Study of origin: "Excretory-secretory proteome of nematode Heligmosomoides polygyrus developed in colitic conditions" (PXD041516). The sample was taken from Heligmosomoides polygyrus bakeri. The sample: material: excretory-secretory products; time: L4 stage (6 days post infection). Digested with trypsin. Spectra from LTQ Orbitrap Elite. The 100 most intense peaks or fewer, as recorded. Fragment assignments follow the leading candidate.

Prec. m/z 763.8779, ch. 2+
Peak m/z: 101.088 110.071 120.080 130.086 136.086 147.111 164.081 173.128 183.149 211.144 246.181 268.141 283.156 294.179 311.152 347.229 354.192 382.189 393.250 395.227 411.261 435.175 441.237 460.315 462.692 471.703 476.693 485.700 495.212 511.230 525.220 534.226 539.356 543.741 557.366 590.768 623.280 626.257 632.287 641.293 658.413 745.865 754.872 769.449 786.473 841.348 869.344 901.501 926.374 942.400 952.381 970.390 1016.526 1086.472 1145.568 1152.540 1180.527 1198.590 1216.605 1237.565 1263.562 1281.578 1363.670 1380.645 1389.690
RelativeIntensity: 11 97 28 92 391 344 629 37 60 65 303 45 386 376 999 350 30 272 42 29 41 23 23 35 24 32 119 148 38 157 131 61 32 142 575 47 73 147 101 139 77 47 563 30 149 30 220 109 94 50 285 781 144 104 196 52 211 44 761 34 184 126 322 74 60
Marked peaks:
147.111,y1 +K
246.181,y2 +V
347.229,y3 +T
460.315,y4 +L
557.366,y5 +P
658.413,y6 +T
786.473,y7 +Q
901.501,y8 +D
1016.526,y9 +D
1145.568,y10 +E
1216.605,y11 +A
1363.670,y12 +F
164.081,b1 +[+26.0157]-H
311.152,b2 +F
382.189,b3 +A
511.230,b4 +E
626.257,b5 +D
869.344,b7 +DQ
435.175,b7²⁺
970.390,b8 +T
485.700,b8²⁺
534.226,b9²⁺ +P
1180.527,b10 +L
590.768,b10²⁺
1281.578,b11 +T
641.293,b11²⁺
1380.645,b12 +V
130.086,y1-NH3
539.356,y5-H2O
769.449,y7-NH3
1198.590,y11-H2O
952.381,b8-H2O
476.693,b8-H2O²⁺
525.220,b9-H2O²⁺
1263.562,b11-H2O
632.287,b11-H2O²⁺
136.086,a1
283.156,a2
354.192,a3
841.348,a7
942.400,a8
1152.540,a10
754.872,precursor-H2O²⁺
183.149,int PL-CO
211.144,int PL
411.261,int PLTV
110.071,immonium H
120.080,immonium F
Possible sequences:
- [+26.0157]-HFAEDDQTPLTVK, 55%
Measured neutral mass: 1525.741 Da